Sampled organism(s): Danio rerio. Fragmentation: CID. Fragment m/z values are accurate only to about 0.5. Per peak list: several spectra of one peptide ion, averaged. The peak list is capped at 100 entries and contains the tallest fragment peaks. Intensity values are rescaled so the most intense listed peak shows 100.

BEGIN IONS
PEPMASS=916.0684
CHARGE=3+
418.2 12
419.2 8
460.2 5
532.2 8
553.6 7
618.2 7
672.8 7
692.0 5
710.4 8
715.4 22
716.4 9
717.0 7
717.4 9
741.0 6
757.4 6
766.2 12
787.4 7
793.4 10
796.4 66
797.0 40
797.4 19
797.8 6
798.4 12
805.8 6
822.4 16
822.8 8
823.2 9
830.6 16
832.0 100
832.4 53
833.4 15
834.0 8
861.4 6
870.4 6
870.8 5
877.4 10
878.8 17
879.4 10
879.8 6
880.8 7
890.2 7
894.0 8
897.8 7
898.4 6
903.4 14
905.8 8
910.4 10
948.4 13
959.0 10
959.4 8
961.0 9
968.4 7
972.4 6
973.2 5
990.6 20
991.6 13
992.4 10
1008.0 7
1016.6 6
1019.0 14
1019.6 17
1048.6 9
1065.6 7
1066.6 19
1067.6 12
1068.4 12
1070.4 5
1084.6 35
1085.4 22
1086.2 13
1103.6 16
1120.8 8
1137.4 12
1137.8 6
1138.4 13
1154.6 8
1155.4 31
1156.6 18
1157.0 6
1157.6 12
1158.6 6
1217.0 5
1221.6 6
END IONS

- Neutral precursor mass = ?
  Multiplying (m/z − 1.00728) by 3 gives a neutral mass of 2745.183 Da.

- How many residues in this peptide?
  Residue count: 23.

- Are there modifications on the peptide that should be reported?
  Yes, the peptide is modified: carbamidomethylation on C4, carbamidomethylation on C8 and carbamidomethylation on C16.

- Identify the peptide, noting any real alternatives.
  YSNC[Carbamidomethyl]GQTC[Carbamidomethyl]IAPDYILC[Carbamidomethyl]DPSIQDR, probability 99%

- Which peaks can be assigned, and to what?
  - y3, 418.2
- b6, 710.4
- y6, 715.4
- y6 M+1, 716.4
- b13++, 766.2
- b7-H2O, 793.4
- y13++, 796.4
- b14++, 822.4
- y7, 830.6
- y14++, 832.0
- prec-H2O+++, 910.4
- b16++, 959.0
- y8, 990.6
- y8 M+1, 991.6
- b17++, 1016.6
- y17++, 1019.0
- b9-H2O, 1066.6
- b9-H2O M+1, 1067.6
- b9, 1084.6
- b9 M+1, 1085.4
- y9, 1103.6
- b10, 1155.4
- b10 M+1, 1156.6

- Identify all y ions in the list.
  y3, y6, y7, y8, y9, y13, y14 and y17.

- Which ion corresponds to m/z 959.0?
  The ion observed at m/z 959.0 is b16++. It represents the first 16 residues (YSNCGQTCIAPDYILC), charge 2+.

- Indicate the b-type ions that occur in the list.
  b6, b9, b10, b13, b14, b16 and b17.

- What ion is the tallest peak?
  Ion: y14++. m/z: 832.0. Corresponds to the last 14 residues (APDYILCDPSIQDR), charge 2+.